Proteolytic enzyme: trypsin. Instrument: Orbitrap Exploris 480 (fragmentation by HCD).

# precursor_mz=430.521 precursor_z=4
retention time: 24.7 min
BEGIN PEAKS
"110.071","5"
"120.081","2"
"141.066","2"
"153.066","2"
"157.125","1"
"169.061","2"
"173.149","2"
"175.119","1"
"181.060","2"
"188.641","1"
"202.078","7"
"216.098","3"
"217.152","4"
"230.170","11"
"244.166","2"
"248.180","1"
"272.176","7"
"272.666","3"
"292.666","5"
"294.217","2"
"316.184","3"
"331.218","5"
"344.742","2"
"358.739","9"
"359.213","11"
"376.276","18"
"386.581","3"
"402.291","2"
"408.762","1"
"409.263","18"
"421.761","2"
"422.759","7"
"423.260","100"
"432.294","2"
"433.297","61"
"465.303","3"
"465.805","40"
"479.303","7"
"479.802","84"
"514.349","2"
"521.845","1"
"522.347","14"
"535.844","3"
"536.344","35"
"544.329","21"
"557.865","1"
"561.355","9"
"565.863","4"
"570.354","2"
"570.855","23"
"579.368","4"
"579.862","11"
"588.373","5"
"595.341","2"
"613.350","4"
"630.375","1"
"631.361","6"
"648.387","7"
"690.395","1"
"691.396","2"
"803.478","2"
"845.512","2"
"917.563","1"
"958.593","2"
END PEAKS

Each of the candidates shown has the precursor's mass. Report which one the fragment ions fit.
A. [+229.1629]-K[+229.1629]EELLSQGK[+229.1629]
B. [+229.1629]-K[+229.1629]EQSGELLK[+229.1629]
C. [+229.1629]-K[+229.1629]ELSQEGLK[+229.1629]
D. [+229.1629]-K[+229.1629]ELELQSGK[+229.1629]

Chosen: A ([+229.1629]-K[+229.1629]EELLSQGK[+229.1629]). Ion matches (b and y): 14 for A, 4 for B, 5 for C and 10 for D.

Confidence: 0.99
Fragment assignments: 188.641 y1(2+); 216.098 internal SQ; 217.152 y2(2+); 230.170 tag ion; 272.666 y3-NH3(2+); 294.217 b1(2+); 316.184 y4-NH3(2+); 358.739 b2(2+); 376.276 y1; 423.260 b3(2+); 433.297 y2; 479.802 b4(2+); 536.344 b5(2+); 544.329 y3-NH3; 561.355 y3; 570.855 b6-H2O(2+); 579.862 b6(2+); 630.375 y4-H2O; 631.361 y4-NH3; 648.387 y4; 845.512 b3; 958.593 b4